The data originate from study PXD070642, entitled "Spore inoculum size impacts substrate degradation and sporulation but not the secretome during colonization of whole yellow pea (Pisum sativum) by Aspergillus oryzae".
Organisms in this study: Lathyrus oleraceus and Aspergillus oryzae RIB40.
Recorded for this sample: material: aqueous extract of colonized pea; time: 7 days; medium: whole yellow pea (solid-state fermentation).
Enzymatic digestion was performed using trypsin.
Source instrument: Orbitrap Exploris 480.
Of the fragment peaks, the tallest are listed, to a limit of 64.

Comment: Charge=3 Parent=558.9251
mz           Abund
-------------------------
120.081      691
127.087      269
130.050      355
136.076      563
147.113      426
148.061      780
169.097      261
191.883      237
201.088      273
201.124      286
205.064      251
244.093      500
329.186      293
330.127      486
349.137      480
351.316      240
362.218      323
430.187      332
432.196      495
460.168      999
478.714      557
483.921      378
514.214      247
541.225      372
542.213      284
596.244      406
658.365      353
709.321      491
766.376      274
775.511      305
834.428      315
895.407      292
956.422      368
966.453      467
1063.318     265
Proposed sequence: GM(+15.99)LDYLAENTDVW(+3.99)K
Confidence: high, 85%
Alternatives: something unlisted (very low, 15%)
Mods: oxidation on M2 and oxidation to kynurenine on W13
Formula: C73H111N17O26S
Monoisotopic mass: 1673.7607 Da
Precursor mass error: -4.3 ppm
Matched intensity: 32%
Cleavages seen: 7 of 13
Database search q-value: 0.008
From protein: Probable endo-beta-1,4-glucanase B (eglB, Q2UPQ4)
Protein positions: 282-295
Organism: Aspergillus oryzae
Residues whose order the peaks leave open: G1-M2, L3-Y5, N9-V12
Ions assigned: 147.113 = y1+, 169.097 = y2++, 766.376 = y6+, 895.407 = y7+, 966.453 = y8+, 205.064 = b2+, 596.244 = b5+, 709.321 = b6+, 460.168 = internal-ENTD, 136.076 = immonium Y